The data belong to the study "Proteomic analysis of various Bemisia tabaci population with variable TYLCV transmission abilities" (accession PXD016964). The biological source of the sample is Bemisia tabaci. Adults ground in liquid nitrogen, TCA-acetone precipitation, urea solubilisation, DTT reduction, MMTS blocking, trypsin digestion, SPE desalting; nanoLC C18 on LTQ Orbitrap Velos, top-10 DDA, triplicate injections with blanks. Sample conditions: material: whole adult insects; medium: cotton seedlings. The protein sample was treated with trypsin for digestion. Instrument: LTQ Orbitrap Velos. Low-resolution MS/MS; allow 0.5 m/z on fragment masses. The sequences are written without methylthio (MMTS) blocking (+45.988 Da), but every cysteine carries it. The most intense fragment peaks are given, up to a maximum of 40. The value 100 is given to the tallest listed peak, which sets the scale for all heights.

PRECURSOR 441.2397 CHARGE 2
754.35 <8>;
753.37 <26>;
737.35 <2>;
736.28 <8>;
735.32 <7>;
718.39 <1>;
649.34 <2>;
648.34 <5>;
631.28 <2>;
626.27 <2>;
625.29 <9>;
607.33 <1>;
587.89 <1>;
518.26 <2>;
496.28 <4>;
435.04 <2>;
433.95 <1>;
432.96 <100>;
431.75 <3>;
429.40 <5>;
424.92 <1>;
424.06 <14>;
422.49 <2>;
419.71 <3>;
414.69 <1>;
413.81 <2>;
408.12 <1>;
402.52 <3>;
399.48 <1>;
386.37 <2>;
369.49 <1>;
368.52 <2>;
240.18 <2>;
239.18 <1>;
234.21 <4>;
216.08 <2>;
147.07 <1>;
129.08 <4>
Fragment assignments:
- y2 +SK, 234.21
- y4 +YV, 496.28
- y5 +E, 625.29
- y6 +Q, 753.37
- b5, 648.34
- y1-H2O, 129.08
- y6-NH3, 736.28
- y5+i, 626.27
- b5+i, 649.34
- y6-NH3+i, 737.35
- y6+i, 754.35
Peptide: KQEYVSK, 99%
Modified residues: none | Formula: C39H64N10O13 | Calculated mass: 880.4654 Da | Mass error: -0.7 ppm | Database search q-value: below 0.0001 | Observed mass: 880.465 Da